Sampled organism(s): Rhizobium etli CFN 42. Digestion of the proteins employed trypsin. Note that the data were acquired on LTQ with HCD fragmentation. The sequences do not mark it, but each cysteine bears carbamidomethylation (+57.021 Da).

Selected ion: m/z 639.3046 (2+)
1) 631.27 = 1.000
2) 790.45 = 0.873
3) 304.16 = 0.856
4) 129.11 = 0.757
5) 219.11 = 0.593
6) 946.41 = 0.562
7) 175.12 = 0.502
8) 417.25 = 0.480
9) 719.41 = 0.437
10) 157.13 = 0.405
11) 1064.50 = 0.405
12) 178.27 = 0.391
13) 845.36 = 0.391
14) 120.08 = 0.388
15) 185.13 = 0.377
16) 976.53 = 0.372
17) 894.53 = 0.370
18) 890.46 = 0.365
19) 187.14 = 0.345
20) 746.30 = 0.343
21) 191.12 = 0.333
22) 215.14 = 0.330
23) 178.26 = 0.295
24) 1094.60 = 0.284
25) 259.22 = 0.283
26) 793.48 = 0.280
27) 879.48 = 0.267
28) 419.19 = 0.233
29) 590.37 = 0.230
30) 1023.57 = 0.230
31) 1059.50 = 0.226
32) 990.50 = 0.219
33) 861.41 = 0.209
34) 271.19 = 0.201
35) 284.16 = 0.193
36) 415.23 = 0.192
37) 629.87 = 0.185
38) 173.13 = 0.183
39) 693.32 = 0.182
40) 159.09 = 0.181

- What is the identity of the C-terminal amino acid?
  R = arginine.

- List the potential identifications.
  FALTVDPDN[+0.9840]ER
Posterior probability: 99%

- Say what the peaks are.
  631.27  y5
304.16  y2
219.11  b2
946.41  y8
175.12  y1
845.36  y7
120.08  immonium F
746.30  y6
191.12  a2
419.19  y3
1059.50  y9
415.23  b4-H2O

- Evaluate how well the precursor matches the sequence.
  The deviation from the calculated m/z of 639.3040 is +0.9 ppm.

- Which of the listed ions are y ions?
  y1, y2, y3, y5, y6, y7, y8 and y9.